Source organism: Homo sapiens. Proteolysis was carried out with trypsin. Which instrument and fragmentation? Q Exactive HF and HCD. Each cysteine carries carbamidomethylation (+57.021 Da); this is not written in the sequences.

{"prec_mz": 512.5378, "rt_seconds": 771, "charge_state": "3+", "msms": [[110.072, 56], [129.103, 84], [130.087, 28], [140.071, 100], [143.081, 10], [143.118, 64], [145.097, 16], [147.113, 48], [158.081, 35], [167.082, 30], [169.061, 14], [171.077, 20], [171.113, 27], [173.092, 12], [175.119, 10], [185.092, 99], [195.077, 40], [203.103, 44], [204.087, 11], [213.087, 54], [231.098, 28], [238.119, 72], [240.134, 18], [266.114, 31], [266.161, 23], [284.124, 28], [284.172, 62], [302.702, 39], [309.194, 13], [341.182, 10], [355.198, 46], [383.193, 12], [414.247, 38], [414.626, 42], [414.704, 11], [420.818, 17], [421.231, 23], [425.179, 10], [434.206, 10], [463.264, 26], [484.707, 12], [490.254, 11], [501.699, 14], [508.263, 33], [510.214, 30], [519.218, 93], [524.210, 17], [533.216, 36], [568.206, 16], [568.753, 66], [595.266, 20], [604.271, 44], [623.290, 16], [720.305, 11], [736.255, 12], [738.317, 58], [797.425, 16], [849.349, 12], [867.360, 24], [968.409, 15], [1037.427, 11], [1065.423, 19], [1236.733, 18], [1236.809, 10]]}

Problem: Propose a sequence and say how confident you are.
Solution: ETAVS[Phospho]TEDDSHHK (high, 95%)

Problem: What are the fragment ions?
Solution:
* 110.072 = H immonium
* 129.103 = y1-H2O
* 130.087 = y1-NH3
* 143.118 = internal AV-CO
* 145.097 = internal TA-CO
* 147.113 = y1
* 171.113 = internal AV
* 173.092 = internal TA
* 203.103 = a2
* 213.087 = b2-H2O
* 231.098 = b2
* 266.161 = y2-H2O
* 284.124 = b3-H2O
* 284.172 = y2
* 383.193 = b4-H2O
* 421.231 = y3
* 425.179 = y7-H2O(2+)
* 484.707 = y8(2+)
* 490.254 = y4-H2O
* 508.263 = y4
* 519.218 = y9-H3PO4(2+)
* 568.206 = b5
* 568.753 = y10-H3PO4(2+)
* 604.271 = y11-H3PO4(2+)
* 623.290 = y5
* 720.305 = y6-H2O
* 738.317 = y6
* 849.349 = y7-H2O
* 867.360 = y7
* 968.409 = y8
* 1037.427 = y9-H3PO4

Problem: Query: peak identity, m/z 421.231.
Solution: m/z 421.231: y3, the last 3 residues (HHK), charge 1+.

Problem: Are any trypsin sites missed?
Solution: None.

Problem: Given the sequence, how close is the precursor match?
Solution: The mass error is -1.4 ppm, as the calculated m/z is 512.5385.